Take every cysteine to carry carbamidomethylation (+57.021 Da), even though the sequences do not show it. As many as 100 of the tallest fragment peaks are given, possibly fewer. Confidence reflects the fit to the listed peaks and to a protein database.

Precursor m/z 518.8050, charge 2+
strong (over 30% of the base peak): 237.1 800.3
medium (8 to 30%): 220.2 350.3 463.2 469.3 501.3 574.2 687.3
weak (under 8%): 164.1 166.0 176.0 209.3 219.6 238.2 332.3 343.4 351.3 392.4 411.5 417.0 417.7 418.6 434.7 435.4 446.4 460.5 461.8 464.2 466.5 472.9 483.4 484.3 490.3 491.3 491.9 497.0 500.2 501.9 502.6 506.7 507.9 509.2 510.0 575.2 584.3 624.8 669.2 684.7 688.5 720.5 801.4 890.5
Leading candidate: VHLLPCGIK (confidence 0.99)
Elemental formula: C47H81N13O11S | Mass error: +5.3 ppm | Explained intensity: 72% | Cleavages seen: 5 of 8 | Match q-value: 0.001 | Observed mass: 1035.595 Da
Marked peaks: 800.3 is y7, 237.1 is b2, 687.3 is y6, 469.3 is y8(2+), 350.3 is b3, 574.2 is y5, 463.2 is b4, 801.4 is y7 13C, 890.5 is b8, 688.5 is y6 13C, 351.3 is b3 13C, 575.2 is y5 13C, 464.2 is b4 13C

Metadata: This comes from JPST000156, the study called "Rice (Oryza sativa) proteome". The specimen is from Oryza sativa. Experimental condition: material: undifferentiated cultured cells; extract: tryptic digest; fraction: IEF fraction 5. Digestion was done with trypsin. For these measurements the instrument was LTQ Orbitrap. Fragment m/z values are accurate only to about 0.5.